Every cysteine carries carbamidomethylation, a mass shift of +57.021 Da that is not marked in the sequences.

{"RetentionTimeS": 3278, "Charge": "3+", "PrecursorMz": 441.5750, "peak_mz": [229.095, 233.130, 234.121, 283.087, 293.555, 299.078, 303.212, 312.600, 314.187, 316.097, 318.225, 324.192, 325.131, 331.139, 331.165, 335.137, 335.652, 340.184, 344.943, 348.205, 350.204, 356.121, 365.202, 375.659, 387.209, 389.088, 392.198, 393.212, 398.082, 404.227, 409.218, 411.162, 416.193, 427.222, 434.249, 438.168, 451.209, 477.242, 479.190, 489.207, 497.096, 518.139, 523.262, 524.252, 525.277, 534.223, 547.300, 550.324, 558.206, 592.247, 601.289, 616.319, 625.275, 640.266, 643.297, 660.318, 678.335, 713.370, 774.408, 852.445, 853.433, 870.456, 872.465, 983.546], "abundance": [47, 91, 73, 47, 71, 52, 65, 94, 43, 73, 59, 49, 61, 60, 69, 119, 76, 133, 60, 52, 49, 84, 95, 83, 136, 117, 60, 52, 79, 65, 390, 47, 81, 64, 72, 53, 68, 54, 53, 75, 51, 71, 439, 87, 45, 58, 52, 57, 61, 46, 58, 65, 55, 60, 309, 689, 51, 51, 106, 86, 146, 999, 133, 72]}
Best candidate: LPEIPIHNFSR, probability 0.99
Mass error: -8.4 ppm
Cleavages seen: 6 of 10
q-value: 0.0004
Observed mass: 1321.703 Da
Residues the ladder does not order: L1-E3, F9-R11
Fragment annotation: 340.184 = b3, 348.205 = internal PIH, 387.209 = y6²⁺, 392.198 = y3-NH3, 409.218 = y3, 427.222 = y7-NH3²⁺, 523.262 = y4, 550.324 = b5, 643.297 = y5-NH3, 660.318 = y5, 852.445 = y7-H2O, 853.433 = y7-NH3, 870.456 = y7, 983.546 = y8

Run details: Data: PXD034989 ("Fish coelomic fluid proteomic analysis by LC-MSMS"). The study characterises the proteome of rainbow trout coelomic fluid and looks for proteins that explain why salmonid eggs stay viable after ovulation. Coelomic fluid from three salmonid species was compared with ovarian fluid from non-salmonid fishes. Rainbow trout coelomic fluid was also fractionated by gel filtration and anion exchange, and the fractions that preserved egg viability were analysed. The sample was digested using trypsin. Mass spectrometer: timsTOF Pro.